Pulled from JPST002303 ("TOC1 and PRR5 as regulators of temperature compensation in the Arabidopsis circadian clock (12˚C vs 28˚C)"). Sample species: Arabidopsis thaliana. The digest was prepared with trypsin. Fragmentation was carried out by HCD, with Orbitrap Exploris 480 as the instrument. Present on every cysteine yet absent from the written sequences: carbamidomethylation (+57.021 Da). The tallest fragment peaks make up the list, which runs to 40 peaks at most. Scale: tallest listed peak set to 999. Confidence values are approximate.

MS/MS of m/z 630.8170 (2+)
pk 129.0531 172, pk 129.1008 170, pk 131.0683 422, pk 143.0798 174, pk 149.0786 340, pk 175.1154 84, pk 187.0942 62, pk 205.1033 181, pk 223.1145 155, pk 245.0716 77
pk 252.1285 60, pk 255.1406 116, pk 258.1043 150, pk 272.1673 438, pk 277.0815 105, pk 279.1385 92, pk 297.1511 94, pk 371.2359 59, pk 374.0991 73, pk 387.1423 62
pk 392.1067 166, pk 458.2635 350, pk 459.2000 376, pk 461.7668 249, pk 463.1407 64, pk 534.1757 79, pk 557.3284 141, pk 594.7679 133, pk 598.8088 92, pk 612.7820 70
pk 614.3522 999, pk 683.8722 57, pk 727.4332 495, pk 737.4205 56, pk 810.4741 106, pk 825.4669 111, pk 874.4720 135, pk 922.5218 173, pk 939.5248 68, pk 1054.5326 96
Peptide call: AADEM[Oxidation]IGVSVPR, 0.99
Modifications: oxidation on M5; Elemental formula: C52H89N15O19S; Error: +1.2 ppm; Explained intensity: 56%; Neutral mass: 1259.619 Da; Order taken from the database: none
Fragment ions:
* 614.3522 = y6+
* 727.4332 = y7+
* 272.1673 = y2+
* 458.2635 = y4+
* 143.0798 = b2+
* 392.1067 = internal DEM[Oxidation]
* 258.1043 = b3+
* 557.3284 = y5+
* 874.4720 = y8+
* 255.1406 = y2-NH3+
* 810.4741 = y8-CH4SO+
* 277.0815 = internal EM[Oxidation]
* 1054.5326 = y10-CH4SO+
* 598.8088 = p-CH4SO++
* 175.1154 = y1+
* 534.1757 = b5+
* 245.0716 = internal DE
* 463.1407 = internal ADEM[Oxidation]
* 387.1423 = b4+
* 371.2359 = y3+